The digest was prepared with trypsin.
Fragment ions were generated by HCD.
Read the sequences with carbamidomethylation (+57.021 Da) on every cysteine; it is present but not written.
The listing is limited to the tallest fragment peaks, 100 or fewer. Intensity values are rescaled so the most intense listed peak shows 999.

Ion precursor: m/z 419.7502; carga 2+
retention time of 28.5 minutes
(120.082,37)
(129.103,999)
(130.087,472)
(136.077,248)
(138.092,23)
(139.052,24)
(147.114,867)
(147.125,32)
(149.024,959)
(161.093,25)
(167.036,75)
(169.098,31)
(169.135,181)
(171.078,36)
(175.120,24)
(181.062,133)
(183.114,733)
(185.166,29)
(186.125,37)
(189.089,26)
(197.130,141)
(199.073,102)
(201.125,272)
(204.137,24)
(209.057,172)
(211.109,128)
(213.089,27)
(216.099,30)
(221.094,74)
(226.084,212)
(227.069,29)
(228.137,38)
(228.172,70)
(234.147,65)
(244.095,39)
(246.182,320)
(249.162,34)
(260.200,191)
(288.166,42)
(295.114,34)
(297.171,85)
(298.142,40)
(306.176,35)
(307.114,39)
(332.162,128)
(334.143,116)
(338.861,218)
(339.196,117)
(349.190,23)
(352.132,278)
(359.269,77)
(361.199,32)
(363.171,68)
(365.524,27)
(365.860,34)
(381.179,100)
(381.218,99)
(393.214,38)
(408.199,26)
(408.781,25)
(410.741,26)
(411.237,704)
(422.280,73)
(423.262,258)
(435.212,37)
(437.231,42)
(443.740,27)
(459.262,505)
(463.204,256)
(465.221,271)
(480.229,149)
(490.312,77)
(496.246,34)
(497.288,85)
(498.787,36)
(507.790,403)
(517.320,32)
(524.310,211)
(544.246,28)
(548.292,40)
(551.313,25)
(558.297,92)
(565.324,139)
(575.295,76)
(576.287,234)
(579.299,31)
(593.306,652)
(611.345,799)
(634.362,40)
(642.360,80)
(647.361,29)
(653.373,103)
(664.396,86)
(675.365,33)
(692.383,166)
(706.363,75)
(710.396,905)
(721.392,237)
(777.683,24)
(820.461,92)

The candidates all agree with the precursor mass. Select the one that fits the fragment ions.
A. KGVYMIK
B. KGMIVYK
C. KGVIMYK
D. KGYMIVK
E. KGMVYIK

KGYMIVK, listed as D. Number of matched b and y ions: 7 for A, 5 for B, 5 for C, 11 for D and 8 for E.

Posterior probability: 99%
Fragment annotation:
y(1)-H2O 129.10
y(1)-NH3 130.09
immonium Y 136.08
y(1) 147.11
b(2)-NH3 169.10
b(2) 186.13
y(2)-H2O 228.17
y(2) 246.18
b(3)-NH3 332.16
b(3) 349.19
int(GYM) 352.13
y(3) 359.27
int(YMI) 408.20
prec-H2O++ 410.74
prec-NH3++ 411.24
b(4)-NH3 463.20
int(GYMI) 465.22
b(4) 480.23
y(4) 490.31
a(5) 565.32
b(5)-NH3 576.29
b(5) 593.31
y(5) 653.37
b(6)-NH3 675.37
b(6) 692.38
y(6) 710.40